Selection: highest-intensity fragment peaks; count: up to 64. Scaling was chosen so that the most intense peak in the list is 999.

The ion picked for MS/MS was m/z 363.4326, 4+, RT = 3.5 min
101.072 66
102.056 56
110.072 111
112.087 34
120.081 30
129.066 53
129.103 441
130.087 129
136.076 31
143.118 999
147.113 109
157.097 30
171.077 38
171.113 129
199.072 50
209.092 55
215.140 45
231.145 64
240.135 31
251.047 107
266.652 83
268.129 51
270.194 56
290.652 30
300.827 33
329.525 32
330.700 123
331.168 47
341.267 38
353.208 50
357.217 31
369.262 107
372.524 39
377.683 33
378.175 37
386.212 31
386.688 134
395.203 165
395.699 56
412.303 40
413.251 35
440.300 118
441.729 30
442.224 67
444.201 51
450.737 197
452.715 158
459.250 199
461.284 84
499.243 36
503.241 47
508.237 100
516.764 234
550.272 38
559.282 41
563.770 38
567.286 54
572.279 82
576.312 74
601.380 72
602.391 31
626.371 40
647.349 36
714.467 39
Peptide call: GIM[+15.9949]TDQESRRNK
How sure: near certain
Modified residues: oxidation on M3; Calculated monoisotopic mass: 1449.6994 Da; Mass error: +1.3 ppm; Protein: Small ribosomal subunit protein uS8 (rpsH, A0A0K2G9M0); Residues: 110-121
Peak identities: 147.113 y(1), 330.700 y(5)++, 459.250 y(7)++, 516.764 y(8)++, 567.286 y(9)++, 171.113 b(2), 129.103 y(1)-H2O, 130.087 y(1)-NH3, 386.212 y(6)-H2O++, 450.737 y(7)-NH3++, 143.118 a(2), 101.072 imm. Q, 102.056 imm. E, 112.087 imm. R-NH3

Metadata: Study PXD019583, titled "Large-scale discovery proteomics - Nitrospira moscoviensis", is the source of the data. Sampled organism(s): Nitrospira moscoviensis. Conditions of this sample: strain: M-1; genome: NZ_CP011801.1; material: cells; medium: NOB mineral salts medium with nitrite; setting: membrane bioreactor, steady state; extract: membrane protein fraction (DDM solubilised). The digest was prepared with trypsin. Data were collected on Q Exactive.